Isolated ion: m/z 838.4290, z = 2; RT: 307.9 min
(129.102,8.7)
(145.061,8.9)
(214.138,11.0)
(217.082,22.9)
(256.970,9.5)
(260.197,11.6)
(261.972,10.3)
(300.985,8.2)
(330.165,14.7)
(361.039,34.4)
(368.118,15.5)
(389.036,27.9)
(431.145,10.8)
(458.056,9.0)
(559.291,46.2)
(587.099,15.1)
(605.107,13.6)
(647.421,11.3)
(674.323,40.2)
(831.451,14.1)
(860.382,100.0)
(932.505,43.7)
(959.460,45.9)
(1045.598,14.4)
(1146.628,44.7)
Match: SGNGDVTITNDGATILK
Probability correct: 0.99
Competing matches: -
Chemical formula: C69H118N20O28 | Theoretical neutral mass: 1674.8424 Da | Intensity explained: 34% | Bond coverage: 8 of 16 | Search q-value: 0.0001 | Precursor neutral mass: 1674.843 Da
Peak labels:
ion	m/z
y1-H2O	129.102
b2	145.061
y2	260.197
b5	431.145
y8	831.451
y9	932.505
b10	959.460
y10	1045.598
y11	1146.628

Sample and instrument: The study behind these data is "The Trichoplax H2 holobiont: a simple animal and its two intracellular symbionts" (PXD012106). The sample is from Trichoplax sp. H2. Sample conditions: material: whole animals. Digestion: trypsin. How were the spectra acquired? On Q Exactive, using HCD.